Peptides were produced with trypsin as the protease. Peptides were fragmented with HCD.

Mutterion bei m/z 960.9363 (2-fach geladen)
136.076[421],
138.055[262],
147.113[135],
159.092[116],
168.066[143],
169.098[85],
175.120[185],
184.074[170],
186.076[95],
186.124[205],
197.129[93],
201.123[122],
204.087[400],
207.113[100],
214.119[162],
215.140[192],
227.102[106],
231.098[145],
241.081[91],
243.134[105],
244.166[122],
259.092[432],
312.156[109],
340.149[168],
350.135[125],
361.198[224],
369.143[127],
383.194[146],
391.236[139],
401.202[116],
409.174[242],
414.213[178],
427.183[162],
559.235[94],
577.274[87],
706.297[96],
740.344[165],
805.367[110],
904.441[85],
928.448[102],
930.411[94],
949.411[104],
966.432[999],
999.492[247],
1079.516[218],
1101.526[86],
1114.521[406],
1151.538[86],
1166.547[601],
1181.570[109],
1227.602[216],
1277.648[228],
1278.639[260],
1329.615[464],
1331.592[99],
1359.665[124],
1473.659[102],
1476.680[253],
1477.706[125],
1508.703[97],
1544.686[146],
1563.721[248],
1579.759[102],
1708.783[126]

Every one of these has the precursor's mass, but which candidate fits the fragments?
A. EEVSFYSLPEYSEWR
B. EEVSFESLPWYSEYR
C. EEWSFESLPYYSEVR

A fits best. Matching the b and y ions to the spectrum gives 11 for A, 5 for B and 3 for C.

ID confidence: 99%
Matched peaks:
- 175.120: y1 +R
- 361.198: y2 +W
- 577.274: y4 +SE
- 740.344: y5 +Y
- 966.432: y7 +PE
- 1079.516: y8 +L
- 1166.547: y9 +S
- 1329.615: y10 +Y
- 1476.680: y11 +F
- 1563.721: y12 +S
- 259.092: b2 +EE
- 949.411: y7-NH3
- 241.081: b2-H2O
- 340.149: b3-H2O
- 427.183: b4-H2O
- 231.098: a2
- 201.123: int SL
- 227.102: int PE
- 136.076: imm. Y
- 159.092: imm. W